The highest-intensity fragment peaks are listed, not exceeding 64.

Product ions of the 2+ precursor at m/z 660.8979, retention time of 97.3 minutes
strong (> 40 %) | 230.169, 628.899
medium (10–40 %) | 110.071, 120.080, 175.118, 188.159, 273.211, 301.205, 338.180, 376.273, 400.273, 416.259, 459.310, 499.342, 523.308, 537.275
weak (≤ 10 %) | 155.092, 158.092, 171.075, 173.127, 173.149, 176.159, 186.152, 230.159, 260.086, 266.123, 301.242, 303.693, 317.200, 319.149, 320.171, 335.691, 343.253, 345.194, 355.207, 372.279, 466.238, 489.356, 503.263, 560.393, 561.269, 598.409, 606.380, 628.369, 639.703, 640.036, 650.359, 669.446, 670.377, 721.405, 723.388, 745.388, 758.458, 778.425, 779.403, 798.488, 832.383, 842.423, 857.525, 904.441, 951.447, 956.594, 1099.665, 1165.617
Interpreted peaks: 376.27 = y1 | 523.31 = y2 | 723.39 = y4 | 301.21 = b1 | 400.27 = b2 | 499.34 = b3 | 598.41 = b4 | 669.45 = b5 | 798.49 = b6 | 459.31 = y2-64 | 758.46 = y5-64 | 857.53 = y6-64 | 956.59 = y7-64 | 273.21 = a1 | 372.28 = a2 | 628.90 = prec-64^2+ | 230.17 = whole tag
Rank 1: [TMT6plex]-AVVVAEM[Oxidation]K[TMT6plex], very strong
PTMs: a TMT 6/10/11-plex tag on the N-terminus, oxidation on M7 and a TMT 6/10/11-plex tag on K8 | Calculated monoisotopic mass: 1319.7889 Da | Share of listed intensity explained: 55% | Bond coverage: 7 of 7 | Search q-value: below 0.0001 | From protein: Argininosuccinate lyase (Asl, P20673) | Position in protein: 394-401 | Organism: Rattus norvegicus | Order not shown by the fragments: none

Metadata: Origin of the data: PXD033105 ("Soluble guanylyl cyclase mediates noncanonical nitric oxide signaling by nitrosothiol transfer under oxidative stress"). The study's record names Mus musculus and Rattus norvegicus. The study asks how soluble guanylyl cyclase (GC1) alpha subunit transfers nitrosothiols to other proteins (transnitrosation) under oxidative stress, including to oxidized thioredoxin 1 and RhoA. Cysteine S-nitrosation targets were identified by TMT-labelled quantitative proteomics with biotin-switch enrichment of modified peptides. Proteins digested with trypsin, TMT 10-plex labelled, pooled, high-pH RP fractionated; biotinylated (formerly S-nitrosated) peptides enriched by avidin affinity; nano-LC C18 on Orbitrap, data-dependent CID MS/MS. Protease for the digest: trypsin. Mass spectrometer: Q Exactive HF.